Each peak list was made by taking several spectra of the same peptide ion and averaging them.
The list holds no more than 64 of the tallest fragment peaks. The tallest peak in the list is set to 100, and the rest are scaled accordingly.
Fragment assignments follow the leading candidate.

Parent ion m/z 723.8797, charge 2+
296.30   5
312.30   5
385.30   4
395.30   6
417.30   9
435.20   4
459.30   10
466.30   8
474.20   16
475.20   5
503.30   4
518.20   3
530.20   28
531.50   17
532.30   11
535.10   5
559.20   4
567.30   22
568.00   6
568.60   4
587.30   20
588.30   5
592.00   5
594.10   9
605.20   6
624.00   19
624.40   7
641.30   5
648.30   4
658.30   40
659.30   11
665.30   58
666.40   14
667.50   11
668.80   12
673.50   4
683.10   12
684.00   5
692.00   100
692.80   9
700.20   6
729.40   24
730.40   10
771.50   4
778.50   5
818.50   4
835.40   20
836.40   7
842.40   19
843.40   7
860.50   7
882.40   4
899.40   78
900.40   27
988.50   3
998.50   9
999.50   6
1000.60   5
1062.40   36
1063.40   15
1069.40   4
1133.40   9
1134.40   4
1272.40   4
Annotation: 312.30 = y2, 459.30 = y3, 530.20 = y4, 658.30 = y5, 729.40 = y6, 842.40 = y7, 899.40 = y8, 1062.40 = y9, 1133.40 = y10, 567.30 = y10^2+, 624.00 = y11^2+, 385.30 = b4, 605.20 = b6, 988.50 = b10, 641.30 = y5-NH3, 882.40 = y8-NH3, 296.30 = b3-H2O, 587.30 = b6-H2O, 771.50 = b8-H2O, 659.30 = y5 isotope, 730.40 = y6 isotope, 843.40 = y7 isotope, 900.40 = y8 isotope, 1063.40 = y9 isotope, 1134.40 = y10 isotope
Likeliest peptide: LSIAYGIAQAM(ox)HR
Confidence: 99%
Monoisotopic mass: 1445.7449 Da
Intensity explained: 49%
Backbone bonds with an ion: 10 of 12
Protein match: Enoyl-[acyl-carrier-protein] reductase [NADH] FabI (fabI, P0AEK4)
Protein positions: 18-30

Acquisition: The sample under study is from Escherichia coli. Fragment ions were generated by CID. Fragment masses are of low resolution, good to about 0.5 m/z.